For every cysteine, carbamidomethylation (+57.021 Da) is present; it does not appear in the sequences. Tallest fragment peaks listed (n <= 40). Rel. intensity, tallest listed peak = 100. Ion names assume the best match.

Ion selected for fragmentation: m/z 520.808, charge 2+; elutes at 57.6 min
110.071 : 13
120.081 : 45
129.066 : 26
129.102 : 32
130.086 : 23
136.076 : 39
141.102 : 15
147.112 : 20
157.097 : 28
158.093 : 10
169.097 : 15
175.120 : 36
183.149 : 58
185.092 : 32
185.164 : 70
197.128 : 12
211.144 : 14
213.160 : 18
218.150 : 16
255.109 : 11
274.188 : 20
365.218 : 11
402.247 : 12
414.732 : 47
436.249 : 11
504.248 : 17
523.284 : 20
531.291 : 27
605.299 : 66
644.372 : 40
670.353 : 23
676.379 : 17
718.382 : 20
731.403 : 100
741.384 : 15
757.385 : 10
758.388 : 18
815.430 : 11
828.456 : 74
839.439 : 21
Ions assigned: 175.120 is y1+; 274.188 is y2+; 402.247 is y3+; 531.291 is y4+; 644.372 is y5+; 731.403 is y6+; 828.456 is y7+; 414.732 is y7++; 213.160 is b2+; 158.093 is y1-NH3+; 185.164 is a2+; 157.097 is int PS-CO; 185.092 is int PS; 197.128 is int VP
Call: LVPSIEQVR - 99%
PTMs: none
Formula: C46H81N13O14
Theoretical neutral mass: 1039.6026 Da
Share of listed intensity explained: 47%
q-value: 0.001
Protein's organism: Cupriavidus metallidurans
Residues whose order the peaks leave open: L1-V2

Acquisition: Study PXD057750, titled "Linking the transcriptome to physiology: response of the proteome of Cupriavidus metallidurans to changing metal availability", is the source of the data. The sample comes from Cupriavidus metallidurans CH34. Conditions of this sample: medium: Tris-buffered mineral salt medium with sodium gluconate. Digestion protease: trypsin. Spectra were recorded on Orbitrap Exploris 480 using HCD fragmentation.